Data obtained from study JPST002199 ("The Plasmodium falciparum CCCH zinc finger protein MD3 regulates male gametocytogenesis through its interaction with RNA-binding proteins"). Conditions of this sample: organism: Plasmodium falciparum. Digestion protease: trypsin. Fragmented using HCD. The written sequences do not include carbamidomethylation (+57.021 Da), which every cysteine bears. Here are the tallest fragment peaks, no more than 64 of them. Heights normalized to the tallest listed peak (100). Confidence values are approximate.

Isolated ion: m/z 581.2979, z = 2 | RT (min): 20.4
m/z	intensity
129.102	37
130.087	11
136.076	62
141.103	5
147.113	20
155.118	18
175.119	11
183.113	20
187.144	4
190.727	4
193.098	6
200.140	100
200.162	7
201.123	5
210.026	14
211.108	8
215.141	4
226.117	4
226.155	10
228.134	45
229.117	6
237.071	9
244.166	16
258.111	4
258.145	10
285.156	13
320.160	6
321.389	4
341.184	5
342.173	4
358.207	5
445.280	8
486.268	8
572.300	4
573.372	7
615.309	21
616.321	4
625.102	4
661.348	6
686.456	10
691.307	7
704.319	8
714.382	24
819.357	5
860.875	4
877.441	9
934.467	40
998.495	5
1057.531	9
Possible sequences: {"NLGYVEQNPK": 0.99}
Mods: none
Elemental formula: C51H80N14O17
Theoretical neutral mass: 1160.5826 Da
Error: -1.2 ppm
Bond coverage: 8 of 9
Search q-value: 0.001
Termini: one end was not made by the enzyme
Annotation: 129.10: y1-H2O+; 130.09: y1-NH3+; 136.08: Imm-Y; 147.11: y1+; 200.14: a2+; 201.12: int VE-CO; 211.11: b2-NH3+; 226.16: y2-H2O+; 228.13: b2+; 229.12: int VE; 244.17: y2+; 258.11: int EQ; 285.16: b3+; 320.16: int GYV; 341.18: y3-NH3+; 358.21: y3+; 486.27: y4+; 572.30: p-H2O++; 615.31: y5+; 714.38: y6+; 877.44: y7+; 934.47: y8+